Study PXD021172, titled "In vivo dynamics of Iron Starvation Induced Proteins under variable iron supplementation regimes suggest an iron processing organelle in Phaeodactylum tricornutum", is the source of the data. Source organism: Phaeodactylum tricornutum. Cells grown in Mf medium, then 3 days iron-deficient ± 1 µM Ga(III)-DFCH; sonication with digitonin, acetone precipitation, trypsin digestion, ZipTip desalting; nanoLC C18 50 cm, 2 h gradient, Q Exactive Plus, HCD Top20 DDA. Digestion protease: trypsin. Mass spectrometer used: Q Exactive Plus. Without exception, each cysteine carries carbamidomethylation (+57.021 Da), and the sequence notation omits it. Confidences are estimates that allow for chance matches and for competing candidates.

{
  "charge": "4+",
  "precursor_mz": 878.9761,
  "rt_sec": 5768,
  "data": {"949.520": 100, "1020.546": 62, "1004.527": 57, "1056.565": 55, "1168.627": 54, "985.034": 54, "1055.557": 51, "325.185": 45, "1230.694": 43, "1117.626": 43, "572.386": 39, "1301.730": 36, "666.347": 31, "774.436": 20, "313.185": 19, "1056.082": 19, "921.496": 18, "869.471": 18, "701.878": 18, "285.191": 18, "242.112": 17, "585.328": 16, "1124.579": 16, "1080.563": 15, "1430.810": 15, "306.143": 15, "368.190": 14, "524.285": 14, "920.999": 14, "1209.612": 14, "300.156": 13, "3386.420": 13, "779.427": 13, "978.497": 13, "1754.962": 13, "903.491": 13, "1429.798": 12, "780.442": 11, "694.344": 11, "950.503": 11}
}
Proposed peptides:
1. AAGISVLEQWLYAAAAGSPVQQALLTESDGVLRK (prob. 99%)
Modified residues: none | Molecular formula: C157H254N42O49 | Monoisotopic mass: 3511.8675 Da | Protein: Uncharacterized protein (PHATRDRAFT_50441, B7GE47) | Position in protein: 280-313 | Measured neutral mass: 3511.875 Da
Interpreted peaks: 242.11 internal GSP, 285.19 a4, 306.14 internal YAA, 313.19 b4, 325.19 internal PVQ, 572.39 y5, 585.33 y16^3+, 774.44 y7, 779.43 y14^2+, 869.47 b9, 903.49 y8, 921.00 y17^2+, 921.50 y17^2+ isotope, 949.52 y18^2+, 985.03 y19^2+, 1004.53 y9, 1020.55 y20^2+, 1055.56 b10, 1056.08 y21^2+, 1056.57 b10 isotope, 1117.63 y10, 1168.63 b11, 1230.69 y11, 1301.73 y12, 1429.80 y13, 1430.81 y13 isotope